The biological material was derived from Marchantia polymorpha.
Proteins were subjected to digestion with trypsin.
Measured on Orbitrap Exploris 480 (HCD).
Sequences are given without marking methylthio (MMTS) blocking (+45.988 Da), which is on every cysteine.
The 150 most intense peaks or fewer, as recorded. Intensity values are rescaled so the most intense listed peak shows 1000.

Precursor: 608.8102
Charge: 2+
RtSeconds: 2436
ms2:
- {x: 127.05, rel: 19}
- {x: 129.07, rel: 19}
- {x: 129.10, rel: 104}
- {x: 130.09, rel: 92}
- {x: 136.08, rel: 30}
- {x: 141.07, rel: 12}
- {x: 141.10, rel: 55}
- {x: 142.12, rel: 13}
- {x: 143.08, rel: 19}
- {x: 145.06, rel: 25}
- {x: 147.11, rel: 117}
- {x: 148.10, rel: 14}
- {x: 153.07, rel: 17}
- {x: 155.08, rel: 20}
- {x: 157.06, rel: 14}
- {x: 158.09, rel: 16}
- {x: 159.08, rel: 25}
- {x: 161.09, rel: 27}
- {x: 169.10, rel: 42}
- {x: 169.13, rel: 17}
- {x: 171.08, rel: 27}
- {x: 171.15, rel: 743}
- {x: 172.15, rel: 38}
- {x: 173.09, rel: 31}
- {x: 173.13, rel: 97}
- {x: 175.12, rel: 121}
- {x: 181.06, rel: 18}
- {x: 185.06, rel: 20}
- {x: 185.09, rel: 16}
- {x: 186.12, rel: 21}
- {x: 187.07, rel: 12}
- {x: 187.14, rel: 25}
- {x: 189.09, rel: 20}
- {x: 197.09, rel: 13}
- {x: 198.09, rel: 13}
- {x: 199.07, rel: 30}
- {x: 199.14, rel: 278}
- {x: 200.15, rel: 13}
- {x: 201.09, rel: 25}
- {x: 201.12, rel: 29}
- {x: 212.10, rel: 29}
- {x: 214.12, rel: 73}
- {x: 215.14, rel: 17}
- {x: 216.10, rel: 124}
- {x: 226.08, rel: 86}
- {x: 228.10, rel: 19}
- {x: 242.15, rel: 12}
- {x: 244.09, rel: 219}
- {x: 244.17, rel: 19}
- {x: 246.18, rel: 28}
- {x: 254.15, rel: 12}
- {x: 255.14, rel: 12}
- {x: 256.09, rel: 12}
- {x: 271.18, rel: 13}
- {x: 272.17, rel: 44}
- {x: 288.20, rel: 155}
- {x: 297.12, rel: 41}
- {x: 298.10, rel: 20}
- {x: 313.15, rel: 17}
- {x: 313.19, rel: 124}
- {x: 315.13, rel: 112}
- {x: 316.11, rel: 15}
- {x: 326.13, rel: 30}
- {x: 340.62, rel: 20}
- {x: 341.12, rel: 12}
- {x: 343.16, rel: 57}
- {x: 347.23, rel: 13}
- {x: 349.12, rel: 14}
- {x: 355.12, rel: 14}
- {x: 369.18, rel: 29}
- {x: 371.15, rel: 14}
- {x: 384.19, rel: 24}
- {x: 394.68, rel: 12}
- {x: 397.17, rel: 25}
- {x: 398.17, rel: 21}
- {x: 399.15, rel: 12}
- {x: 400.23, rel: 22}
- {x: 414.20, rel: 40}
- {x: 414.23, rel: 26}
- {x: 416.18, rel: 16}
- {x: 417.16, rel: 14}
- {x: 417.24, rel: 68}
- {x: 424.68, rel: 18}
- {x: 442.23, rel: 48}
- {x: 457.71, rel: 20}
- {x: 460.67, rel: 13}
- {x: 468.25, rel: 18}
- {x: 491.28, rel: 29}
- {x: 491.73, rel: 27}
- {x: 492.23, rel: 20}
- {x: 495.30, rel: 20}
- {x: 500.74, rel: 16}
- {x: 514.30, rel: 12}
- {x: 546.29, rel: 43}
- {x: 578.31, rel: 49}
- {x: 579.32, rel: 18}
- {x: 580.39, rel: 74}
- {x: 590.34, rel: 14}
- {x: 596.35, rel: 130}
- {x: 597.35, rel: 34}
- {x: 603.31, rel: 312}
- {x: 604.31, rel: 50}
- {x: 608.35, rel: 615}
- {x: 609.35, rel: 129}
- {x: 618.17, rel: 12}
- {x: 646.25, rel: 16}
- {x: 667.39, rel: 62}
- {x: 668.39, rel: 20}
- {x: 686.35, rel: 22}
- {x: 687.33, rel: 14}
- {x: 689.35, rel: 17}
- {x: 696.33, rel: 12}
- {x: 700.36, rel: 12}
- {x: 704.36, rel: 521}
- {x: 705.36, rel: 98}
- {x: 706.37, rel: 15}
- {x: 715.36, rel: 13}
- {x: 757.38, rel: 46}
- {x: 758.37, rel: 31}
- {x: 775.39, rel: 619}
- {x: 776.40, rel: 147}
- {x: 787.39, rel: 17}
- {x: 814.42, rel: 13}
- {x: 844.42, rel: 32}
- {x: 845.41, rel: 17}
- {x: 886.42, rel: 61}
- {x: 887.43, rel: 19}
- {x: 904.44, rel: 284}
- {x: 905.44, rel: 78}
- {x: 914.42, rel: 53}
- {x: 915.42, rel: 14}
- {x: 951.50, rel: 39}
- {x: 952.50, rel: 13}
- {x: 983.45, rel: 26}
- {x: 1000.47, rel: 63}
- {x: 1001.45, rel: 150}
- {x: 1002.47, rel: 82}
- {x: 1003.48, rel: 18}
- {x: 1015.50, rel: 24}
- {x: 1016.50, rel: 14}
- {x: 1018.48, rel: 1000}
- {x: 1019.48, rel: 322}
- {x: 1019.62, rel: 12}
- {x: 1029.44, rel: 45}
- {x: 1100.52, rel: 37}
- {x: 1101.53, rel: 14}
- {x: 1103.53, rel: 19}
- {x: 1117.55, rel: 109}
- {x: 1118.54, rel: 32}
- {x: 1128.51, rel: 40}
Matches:
  VVNEATGEELR - secure
Theoretical neutral mass: 1215.6095 Da | Explained intensity: 67% | Bond coverage: 10 of 10 | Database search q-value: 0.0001 | Observed mass: 1215.606 Da | Order not fixed by the main ion series: none
Fragment annotation:
ion	m/z
y9	1018.48
a2	171.15
y7	775.39
y6	704.36
y9 M+1	1019.48
y5	603.31
y8	904.44
b2	199.14
internal-NE	244.09
y2	288.20
y9-NH3	1001.45
y7 M+1	776.40
b3	313.19
internal-NE-CO	216.10
y1	175.12
internal-NEA	315.13
y10	1117.55
y6 M+1	705.36
internal-NE-H2O	226.08
y8 M+1	905.44
internal-VN	214.12
y3	417.24
y9-H2O	1000.47
y8-H2O	886.42
internal-VNE	343.16
y5 M+1	604.31
b4	442.23
y7-H2O	757.38
y4	546.29
internal-NEA-H2O	297.12
internal-VNEA	414.20
a2 M+1	172.15
y10-NH3	1100.52
y10 M+1	1118.54
y7-NH3	758.37
internal-AT	173.09
a4	414.23
internal-TG	159.08
internal-EA	201.09
y6-H2O	686.35
internal-VN-CO	186.12
internal-AT-H2O	155.08
internal-GEE-H2O	298.10
y8-H2O M+1	887.43
y9-H2O(2+)	500.74
internal-NEAT	416.18
y1-NH3	158.09
internal-GEE	316.11
y6-NH3	687.33
y10-NH3 M+1	1101.53
internal-TGEE	417.16
y2-NH3	271.18
b2 M+1	200.15
internal-GE	187.07
internal-TG-H2O	141.07